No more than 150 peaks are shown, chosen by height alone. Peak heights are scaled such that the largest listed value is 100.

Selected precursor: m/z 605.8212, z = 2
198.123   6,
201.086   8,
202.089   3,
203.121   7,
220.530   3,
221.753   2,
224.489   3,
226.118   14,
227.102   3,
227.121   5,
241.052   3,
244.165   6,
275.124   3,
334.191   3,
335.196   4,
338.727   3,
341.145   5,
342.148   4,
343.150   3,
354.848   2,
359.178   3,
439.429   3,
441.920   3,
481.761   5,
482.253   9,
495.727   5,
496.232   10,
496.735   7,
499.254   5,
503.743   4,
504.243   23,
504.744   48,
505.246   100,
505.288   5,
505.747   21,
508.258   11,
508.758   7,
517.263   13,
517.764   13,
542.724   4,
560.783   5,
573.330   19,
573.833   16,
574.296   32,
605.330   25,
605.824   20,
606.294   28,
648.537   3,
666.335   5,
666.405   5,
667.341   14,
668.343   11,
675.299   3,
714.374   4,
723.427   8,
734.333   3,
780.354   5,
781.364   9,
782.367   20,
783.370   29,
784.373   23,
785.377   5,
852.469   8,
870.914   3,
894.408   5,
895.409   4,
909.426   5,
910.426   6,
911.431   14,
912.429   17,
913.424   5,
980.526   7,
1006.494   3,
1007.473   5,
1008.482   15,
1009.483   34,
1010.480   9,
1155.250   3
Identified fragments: 666.405 y6, 723.427 y7 +G, 852.469 y8 +E, 980.526 y9 +Q, 359.178 b3 +MVQ, 481.761 y9-H2O++, 482.253 y9-NH3++, 203.121 a2, 605.824 p++
Best candidate: MVQEGHALVAR
Confidence in the match: 90%
Close rivals: none
Modifications: none; Elemental formula: C51H87N17O15S; Monoisotopic mass: 1209.6288 Da; Precursor error: -0.8 ppm; Intensity explained: 9%; Cleavages seen: 4 of 10; Observed mass: 1209.628 Da

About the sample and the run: Biological source: Thermochaetoides thermophila. The sample: material: purified mitochondrial complex I. Protease used: trypsin. Fragmentation: HCD; instrument: Orbitrap Fusion Lumos.